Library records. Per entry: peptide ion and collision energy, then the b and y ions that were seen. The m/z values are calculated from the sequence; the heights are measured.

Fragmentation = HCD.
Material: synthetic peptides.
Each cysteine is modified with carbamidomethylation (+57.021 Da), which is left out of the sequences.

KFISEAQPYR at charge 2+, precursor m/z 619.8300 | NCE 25
[
• 175.119(12) = y1
• 276.171(38) = b2
• 338.182(1) = y2
• 389.255(35) = b3
• 435.235(40) = y3
• 476.287(6) = b4
• 482.248(3) = y8^2+
• 555.783(6) = y9^2+
• 563.294(17) = y4
• 605.329(13) = b5
• 634.331(39) = y5
• 676.366(8) = b6
• 763.373(19) = y6
• 804.425(17) = b7
• 850.405(95) = y7
• 963.489(100) = y8
• 1064.541(5) = b9
• 1110.558(88) = y9
]

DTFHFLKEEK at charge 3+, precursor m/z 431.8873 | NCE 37
[
• 147.113(100) = y1
• 203.103(5) = y3^2+
• 217.082(20) = b2
• 267.150(6) = y4^2+
• 276.155(36) = y2
• 323.692(4) = y5^2+
• 397.226(8) = y6^2+
• 405.198(57) = y3
• 465.756(63) = y7^2+
• 501.209(23) = b4
• 533.293(55) = y4
• 539.290(13) = y8^2+
• 589.814(3) = y9^2+
• 646.377(36) = y5
• 648.278(8) = b5
• 793.445(57) = y6
• 930.504(7) = y7
]

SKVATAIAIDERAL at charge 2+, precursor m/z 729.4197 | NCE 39
[
• 132.102(2) = y1
• 203.139(3) = y2
• 216.134(57) = b2
• 315.203(32) = b3
• 359.240(24) = y3
• 386.240(11) = b4
• 487.287(3) = b5
• 488.283(100) = y4
• 558.325(3) = b6
• 603.310(11) = y5
• 716.394(7) = y6
• 787.431(31) = y7
• 900.515(22) = y8
• 971.552(21) = y9
• 1072.600(27) = y10
• 1099.599(2) = b11
• 1143.637(38) = y11
• 1242.705(21) = y12
]

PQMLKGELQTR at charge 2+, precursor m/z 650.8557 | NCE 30
[
• 175.119(8) = y1
• 226.119(93) = b2
• 276.167(4) = y2
• 357.159(60) = b3
• 404.225(4) = y3
• 416.238(6) = y7^2+
• 470.243(25) = b4
• 472.780(2) = y8^2+
• 517.309(14) = y4
• 538.300(17) = y9^2+
• 598.338(9) = b5
• 602.329(26) = y10^2+
• 646.352(7) = y5
• 703.373(100) = y6
• 784.402(5) = b7
• 831.468(73) = y7
• 944.552(55) = y8
• 1025.545(1) = b9
• 1075.593(84) = y9
• 1203.651(7) = y10
]